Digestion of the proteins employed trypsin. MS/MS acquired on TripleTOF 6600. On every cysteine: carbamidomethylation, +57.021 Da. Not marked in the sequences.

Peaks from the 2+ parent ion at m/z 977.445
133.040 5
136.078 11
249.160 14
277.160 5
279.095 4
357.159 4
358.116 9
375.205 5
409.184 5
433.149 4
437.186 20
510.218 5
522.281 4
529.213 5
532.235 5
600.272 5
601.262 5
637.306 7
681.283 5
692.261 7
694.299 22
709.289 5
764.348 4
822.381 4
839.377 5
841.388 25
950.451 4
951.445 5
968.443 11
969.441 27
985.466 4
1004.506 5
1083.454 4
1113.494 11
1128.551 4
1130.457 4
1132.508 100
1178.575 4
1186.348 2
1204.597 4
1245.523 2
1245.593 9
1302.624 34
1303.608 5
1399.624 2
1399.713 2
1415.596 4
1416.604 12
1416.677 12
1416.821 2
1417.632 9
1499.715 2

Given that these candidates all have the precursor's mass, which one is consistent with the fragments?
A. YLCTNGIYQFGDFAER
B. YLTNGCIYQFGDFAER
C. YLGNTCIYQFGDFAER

A, namely YLCTNGIYQFGDFAER. Ion matches (b and y): 14 for A, 11 for B and 11 for C.

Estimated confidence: 99%
Annotated peaks: 136.08 [imm Y] | 249.16 [a2] | 277.16 [b2] | 375.21 [y3] | 409.18 [a3] | 433.15 [CTNG internal] | 437.19 [b3] | 637.31 [y5] | 692.26 [b6-NH3] | 709.29 [b6] | 822.38 [b7] | 839.38 [y14++] | 841.39 [y7] | 951.45 [y8-H2O] | 968.44 [precursor-H2O++] | 969.44 [y8] | 1113.49 [b9] | 1132.51 [y9] | 1245.59 [y10] | 1302.62 [y11] | 1399.62 [y12-NH3] | 1415.60 [b12-NH3] | 1416.68 [y12] | 1499.72 [y13-H2O]